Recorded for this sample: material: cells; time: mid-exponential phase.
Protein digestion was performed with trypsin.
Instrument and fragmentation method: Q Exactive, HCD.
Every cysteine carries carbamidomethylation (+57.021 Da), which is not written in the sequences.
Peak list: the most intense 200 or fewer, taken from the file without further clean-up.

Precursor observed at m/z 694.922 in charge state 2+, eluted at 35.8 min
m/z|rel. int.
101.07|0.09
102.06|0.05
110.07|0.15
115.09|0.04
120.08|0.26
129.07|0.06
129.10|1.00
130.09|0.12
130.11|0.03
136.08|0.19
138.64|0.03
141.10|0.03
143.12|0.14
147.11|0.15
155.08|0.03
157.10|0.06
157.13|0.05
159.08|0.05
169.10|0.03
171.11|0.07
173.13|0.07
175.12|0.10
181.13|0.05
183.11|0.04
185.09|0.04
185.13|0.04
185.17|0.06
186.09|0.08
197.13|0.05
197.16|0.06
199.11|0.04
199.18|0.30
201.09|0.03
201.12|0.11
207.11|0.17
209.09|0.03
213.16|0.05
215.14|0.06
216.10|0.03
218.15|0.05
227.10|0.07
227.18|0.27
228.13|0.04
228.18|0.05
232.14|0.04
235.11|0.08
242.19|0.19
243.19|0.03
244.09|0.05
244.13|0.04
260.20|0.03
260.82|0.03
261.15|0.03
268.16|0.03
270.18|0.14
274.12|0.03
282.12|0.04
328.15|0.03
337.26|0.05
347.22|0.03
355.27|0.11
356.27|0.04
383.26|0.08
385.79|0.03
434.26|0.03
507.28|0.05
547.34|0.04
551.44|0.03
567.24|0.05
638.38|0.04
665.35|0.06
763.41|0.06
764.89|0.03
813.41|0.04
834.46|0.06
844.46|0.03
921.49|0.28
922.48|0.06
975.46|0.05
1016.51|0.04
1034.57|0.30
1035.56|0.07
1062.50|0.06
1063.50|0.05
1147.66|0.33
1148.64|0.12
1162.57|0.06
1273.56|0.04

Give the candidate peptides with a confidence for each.
IKILSASELSSLK
Match confidence: near certain
Lower-ranked matches: none

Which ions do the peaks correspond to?
102.06,immonium E
129.10,y1-H2O
130.09,y1-NH3
130.11,y1-H2O 13C
147.11,y1
242.19,b2
243.19,b2 13C
260.20,y2
337.26,b3-H2O
347.22,y3
355.27,b3
356.27,b3 13C
434.26,y4
547.34,y5
638.38,y12++
763.41,y7
834.46,y8
921.49,y9
922.48,y9 13C
1034.57,y10
1147.66,y11